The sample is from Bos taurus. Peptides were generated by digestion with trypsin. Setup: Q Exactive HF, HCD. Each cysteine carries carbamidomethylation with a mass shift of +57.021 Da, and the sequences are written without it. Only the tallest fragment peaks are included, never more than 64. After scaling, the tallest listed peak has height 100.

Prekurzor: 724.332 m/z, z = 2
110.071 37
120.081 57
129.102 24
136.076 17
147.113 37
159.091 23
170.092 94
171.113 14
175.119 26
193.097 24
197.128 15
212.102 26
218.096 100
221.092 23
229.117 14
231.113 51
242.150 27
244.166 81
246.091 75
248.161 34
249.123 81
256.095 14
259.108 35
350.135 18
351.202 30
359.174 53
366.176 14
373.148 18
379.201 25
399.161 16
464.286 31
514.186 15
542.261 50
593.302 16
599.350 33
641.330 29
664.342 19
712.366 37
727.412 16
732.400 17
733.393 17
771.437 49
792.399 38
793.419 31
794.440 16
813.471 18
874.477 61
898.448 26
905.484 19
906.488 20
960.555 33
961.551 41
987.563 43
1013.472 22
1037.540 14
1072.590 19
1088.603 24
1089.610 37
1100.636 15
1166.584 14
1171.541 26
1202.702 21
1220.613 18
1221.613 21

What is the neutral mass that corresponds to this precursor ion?
With 1.00728 as the proton mass, (m/z − 1.00728) × 2 = 1446.649 Da.

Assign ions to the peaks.
147.113  y1
248.161  y2
379.201  y3
542.261  y4
641.330  y5
712.366  y6
898.448  y7
1013.472  y8
1171.541  y10
129.102  y1-H2O
259.108  b2-H2O
249.123  a2
373.148  internal DWA
120.081  imm(F)
136.076  imm(Y)
159.091  imm(W)

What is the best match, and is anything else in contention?
EFGTDWAVYMTK - secure
Likely interfering peptide: LHDINAQLVEDQGFLDTLK (3+), giving b3 366.176, b5 593.302, b6 664.342, b7 792.399, b8 905.484